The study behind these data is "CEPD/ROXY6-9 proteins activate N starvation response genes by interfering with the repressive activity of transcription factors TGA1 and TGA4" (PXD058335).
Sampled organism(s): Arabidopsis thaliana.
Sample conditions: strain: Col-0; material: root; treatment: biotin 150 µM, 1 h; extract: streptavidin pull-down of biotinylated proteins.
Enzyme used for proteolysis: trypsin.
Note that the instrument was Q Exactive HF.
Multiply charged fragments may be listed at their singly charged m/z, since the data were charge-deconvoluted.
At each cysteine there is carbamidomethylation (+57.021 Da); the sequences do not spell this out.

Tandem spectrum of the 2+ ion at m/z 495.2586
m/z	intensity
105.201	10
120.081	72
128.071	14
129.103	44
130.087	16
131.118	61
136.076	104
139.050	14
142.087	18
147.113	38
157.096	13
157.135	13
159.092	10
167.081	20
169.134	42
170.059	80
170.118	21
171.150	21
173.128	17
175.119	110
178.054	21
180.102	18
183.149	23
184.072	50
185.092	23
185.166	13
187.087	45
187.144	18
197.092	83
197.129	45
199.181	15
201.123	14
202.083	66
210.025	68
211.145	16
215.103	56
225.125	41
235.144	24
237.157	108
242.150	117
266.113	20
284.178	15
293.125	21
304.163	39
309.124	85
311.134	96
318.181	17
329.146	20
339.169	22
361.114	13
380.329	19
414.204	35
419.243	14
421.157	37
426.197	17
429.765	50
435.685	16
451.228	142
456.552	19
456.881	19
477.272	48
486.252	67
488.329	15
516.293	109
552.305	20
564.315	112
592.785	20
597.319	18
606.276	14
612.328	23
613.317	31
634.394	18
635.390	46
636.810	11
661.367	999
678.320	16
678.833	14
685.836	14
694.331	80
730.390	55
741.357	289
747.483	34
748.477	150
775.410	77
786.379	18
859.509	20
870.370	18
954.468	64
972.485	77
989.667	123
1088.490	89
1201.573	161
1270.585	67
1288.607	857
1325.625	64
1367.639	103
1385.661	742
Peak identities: 175.12 y1 +R, 304.16 y2 +E, 451.23 y3 +F, 564.32 y4 +L, 661.37 y5 +P, 775.41 y6 +N, 128.07 b1 +(fo)-V, 215.10 b2 +S, 329.15 b3 +N, 426.20 b4 +P, 197.09 b2-H2O, 311.13 b3-H2O, 486.25 p-H2O²⁺, 120.08 immonium F
Sequence: (fo)-VSNPLFER
How sure: likely
Not ruled out: VS(fo)NPLFER - long shot
The site of the modification is ambiguous.
Neutral mass: 988.503 Da